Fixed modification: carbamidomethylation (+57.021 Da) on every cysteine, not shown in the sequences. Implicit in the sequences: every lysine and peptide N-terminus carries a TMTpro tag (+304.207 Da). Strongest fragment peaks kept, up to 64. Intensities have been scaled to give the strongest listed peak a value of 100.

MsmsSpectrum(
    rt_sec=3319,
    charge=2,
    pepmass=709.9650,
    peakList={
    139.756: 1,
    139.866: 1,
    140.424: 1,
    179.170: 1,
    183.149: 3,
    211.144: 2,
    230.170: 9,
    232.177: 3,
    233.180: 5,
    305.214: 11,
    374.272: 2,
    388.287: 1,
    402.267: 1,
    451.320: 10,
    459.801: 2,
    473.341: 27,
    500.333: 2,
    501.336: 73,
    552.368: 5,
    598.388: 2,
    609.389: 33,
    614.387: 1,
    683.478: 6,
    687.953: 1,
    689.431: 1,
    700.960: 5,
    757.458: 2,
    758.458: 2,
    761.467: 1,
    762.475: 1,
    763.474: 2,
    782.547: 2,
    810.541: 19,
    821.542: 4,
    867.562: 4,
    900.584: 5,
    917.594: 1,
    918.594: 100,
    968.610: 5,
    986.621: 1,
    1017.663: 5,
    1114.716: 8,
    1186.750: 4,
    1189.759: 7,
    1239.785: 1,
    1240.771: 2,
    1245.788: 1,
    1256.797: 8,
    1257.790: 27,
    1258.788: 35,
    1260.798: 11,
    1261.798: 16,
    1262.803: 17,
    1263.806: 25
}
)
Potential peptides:
#1 PVPIVGTK	0.98
PTMs: only the fixed ones
Theoretical neutral mass: 1417.9154 Da
Precursor error: +0.0 ppm
Share of listed intensity explained: 61%
Organism: Mus musculus
Fragment ions: 183.149 [internal PI-CO]; 211.144 [internal PI]; 305.214 [whole tag]; 374.272 [a1]; 402.267 [b1]; 451.320 [y1]; 459.801 [y6++]; 473.341 [a2]; 500.333 [y7-H2O++]; 501.336 [b2]; 552.368 [y2]; 598.388 [b3]; 609.389 [y3]; 700.960 [precursor-H2O++]; 782.547 [a5]; 810.541 [b5]; 821.542 [y5]; 867.562 [b6]; 900.584 [y6-H2O]; 918.594 [y6]; 968.610 [b7]; 1017.663 [y7]

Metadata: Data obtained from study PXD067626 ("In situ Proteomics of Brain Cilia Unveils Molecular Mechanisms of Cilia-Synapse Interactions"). Derived from Mus musculus. Experimental condition: extract: streptavidin-enriched biotinylated proteins; fraction: fraction 10. Proteolytic enzyme: trypsin. Dissociation method: HCD.